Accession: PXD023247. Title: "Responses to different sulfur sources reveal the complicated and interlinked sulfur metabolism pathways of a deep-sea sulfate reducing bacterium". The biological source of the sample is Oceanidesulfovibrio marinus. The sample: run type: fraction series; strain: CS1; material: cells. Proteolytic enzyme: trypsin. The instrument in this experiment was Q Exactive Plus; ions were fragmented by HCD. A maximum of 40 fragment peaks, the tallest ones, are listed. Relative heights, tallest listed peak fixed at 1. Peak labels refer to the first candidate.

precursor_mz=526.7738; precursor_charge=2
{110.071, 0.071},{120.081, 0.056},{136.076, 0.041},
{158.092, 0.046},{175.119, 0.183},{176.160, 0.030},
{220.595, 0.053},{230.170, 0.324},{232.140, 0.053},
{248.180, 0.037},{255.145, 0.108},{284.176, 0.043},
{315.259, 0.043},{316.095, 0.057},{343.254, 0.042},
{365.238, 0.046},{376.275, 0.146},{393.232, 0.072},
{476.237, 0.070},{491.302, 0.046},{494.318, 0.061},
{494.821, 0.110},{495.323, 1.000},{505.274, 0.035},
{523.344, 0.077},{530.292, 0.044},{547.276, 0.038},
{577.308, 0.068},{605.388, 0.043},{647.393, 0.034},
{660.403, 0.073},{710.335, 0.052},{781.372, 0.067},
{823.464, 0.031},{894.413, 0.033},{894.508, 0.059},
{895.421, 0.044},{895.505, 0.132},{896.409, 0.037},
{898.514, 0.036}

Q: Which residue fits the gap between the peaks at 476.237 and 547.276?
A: Spacing 71.039 -> alanine (A), residue mass 71.037.

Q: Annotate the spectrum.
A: 175.119 y(1) +R, 577.308 y(5), 476.237 b(2) +(tmt)-MD, 547.276 b(3) +A, 710.335 b(4) +Y, 781.372 b(5) +A, 158.092 y(1)-NH3, 255.145 y(2)-NH3, 136.076 Imm-Y, 230.170 whole tag

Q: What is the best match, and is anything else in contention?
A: (tmt)-MDAYAPR, probability 0.99